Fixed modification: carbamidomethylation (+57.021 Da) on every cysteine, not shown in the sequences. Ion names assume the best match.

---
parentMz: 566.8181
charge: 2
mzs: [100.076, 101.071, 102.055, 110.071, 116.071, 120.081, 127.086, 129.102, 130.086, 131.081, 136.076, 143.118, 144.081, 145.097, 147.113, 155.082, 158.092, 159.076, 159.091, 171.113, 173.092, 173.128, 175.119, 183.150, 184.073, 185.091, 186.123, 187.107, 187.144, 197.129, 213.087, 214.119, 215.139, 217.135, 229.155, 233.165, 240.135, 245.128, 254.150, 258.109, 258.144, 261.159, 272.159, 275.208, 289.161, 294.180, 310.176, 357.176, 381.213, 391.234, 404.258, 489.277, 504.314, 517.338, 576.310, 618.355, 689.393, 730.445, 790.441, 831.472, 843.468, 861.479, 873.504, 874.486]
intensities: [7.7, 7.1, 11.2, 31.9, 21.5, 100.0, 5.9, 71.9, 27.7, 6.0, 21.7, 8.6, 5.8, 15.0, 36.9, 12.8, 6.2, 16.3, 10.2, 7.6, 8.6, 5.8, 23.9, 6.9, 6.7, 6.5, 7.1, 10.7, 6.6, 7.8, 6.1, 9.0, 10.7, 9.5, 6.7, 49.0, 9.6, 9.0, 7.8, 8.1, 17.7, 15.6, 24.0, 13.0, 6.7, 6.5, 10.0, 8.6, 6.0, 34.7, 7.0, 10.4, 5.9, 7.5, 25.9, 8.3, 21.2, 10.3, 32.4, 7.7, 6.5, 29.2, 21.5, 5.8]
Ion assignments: y1 = 175.119, y3 = 289.161, y5 = 489.277, y6 = 576.310, y7 = 689.393, y8 = 790.441, y9 = 861.479, b2 = 159.076, b3 = 272.159, y1-NH3 = 158.092, y9-H2O = 843.468, b3-H2O = 254.150, a2 = 131.081, int(SIG-H2O) = 240.135, int(SIG) = 258.144
Best hit: TGLATLSSIGGR (0.99)
Calculated mass: 1131.6248 Da
Precursor error: -2.8 ppm
Intensity explained: 25%
Bonds covered: 8 of 11
Source protein: SEP-domain-containing protein (NCU01100, Q1K877)
Position in protein: 97-108
Species: Neurospora crassa

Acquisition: Species: Neurospora crassa. The protease here was trypsin. The experiment used Q Exactive as its mass spectrometer.